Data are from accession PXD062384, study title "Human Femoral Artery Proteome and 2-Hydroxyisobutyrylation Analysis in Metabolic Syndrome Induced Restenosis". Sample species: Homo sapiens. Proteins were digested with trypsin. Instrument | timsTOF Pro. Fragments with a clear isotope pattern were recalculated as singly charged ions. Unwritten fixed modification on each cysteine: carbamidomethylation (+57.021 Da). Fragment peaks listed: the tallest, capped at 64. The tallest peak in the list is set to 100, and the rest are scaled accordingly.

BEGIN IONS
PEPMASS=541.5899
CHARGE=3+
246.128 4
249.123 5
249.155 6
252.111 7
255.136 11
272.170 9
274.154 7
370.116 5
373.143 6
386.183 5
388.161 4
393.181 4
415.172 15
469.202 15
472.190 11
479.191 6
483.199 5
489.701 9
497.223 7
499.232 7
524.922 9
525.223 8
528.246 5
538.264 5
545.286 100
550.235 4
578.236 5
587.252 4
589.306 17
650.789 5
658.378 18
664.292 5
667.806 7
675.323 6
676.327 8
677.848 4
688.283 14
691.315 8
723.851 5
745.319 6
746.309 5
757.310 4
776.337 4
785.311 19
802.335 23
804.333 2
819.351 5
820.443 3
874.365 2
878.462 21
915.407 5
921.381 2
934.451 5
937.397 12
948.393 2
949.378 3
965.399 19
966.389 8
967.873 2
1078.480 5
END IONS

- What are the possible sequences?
  1) CINHYGGYLCLPR 99%

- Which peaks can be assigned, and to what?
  {"a2": 246.13, "int(NH)": 252.11, "y2": 272.17, "b3": 388.16, "int(NHY)": 415.17, "int(NHYG)": 472.19, "b8++": 483.20, "b4": 525.22, "y4": 545.29, "y5": 658.38, "y11++": 675.32, "b5": 688.28, "b6": 745.32, "b7-NH3": 785.31, "b7": 802.34, "y7": 878.46, "a8": 937.40, "b8": 965.40, "b9": 1078.48}

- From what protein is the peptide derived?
  EGF-containing fibulin-like extracellular matrix protein 2 (EFEMP2, O95967), residues 71 to 83.